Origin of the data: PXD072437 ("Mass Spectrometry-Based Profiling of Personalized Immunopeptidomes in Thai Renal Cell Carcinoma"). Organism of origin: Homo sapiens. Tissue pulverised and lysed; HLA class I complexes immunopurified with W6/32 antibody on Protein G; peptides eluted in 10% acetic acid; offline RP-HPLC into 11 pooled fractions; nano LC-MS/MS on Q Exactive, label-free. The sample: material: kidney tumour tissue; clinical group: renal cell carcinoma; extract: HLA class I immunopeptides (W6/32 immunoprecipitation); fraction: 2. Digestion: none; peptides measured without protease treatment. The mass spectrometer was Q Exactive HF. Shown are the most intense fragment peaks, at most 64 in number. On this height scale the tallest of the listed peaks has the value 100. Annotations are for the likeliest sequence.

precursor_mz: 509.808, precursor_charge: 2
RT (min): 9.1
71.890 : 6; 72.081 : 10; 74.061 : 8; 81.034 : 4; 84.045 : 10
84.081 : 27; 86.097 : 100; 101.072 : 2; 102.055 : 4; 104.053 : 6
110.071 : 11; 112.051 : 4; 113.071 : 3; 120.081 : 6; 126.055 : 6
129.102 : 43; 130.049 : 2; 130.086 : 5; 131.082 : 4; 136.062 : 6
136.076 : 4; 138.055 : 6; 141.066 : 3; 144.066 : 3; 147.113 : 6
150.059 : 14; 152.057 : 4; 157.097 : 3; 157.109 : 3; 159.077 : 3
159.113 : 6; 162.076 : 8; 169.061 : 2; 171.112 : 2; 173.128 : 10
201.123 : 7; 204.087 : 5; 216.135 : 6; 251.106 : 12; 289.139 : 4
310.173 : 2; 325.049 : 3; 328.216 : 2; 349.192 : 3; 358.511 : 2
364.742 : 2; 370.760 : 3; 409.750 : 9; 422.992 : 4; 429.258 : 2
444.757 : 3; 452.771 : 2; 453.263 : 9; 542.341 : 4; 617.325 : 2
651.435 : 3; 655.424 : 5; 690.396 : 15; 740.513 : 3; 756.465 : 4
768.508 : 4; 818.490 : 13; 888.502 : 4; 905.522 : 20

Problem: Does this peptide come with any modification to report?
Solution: Modifications to report: none.

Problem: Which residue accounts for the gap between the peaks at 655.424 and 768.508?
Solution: The residue mass of leucine or isoleucine (L/I) is 113.084, which matches the gap of 113.084.

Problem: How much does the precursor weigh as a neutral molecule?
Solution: First m/z − 1.00728, then × 2: 1017.601 Da.

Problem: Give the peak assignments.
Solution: 150.059 (y1 +M), 251.106 (y2 +T), 690.396 (y6), 818.490 (y7 +K), 409.750 (y7^2), 905.522 (y8 +S), 453.263 (y8^2), 201.123 (b2 +IS), 542.341 (b5 +KGR), 655.424 (b6 +I), 328.216 (b6^2), 768.508 (b7 +L), 888.502 (y8-NH3), 444.757 (y8-NH3^2), 173.128 (a2), 740.513 (a7), 216.135 (internal-SK), 429.258 (internal-SKGR), 74.061 (imm(T)), 84.081 (imm(K-NH3)), 86.097 (imm(L/I)), 104.053 (imm(M))

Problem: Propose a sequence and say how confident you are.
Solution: ISKGRILTM (99%)

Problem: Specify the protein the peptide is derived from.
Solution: Stabilin-1 (STAB1, Q9NY15), residues 590 to 598.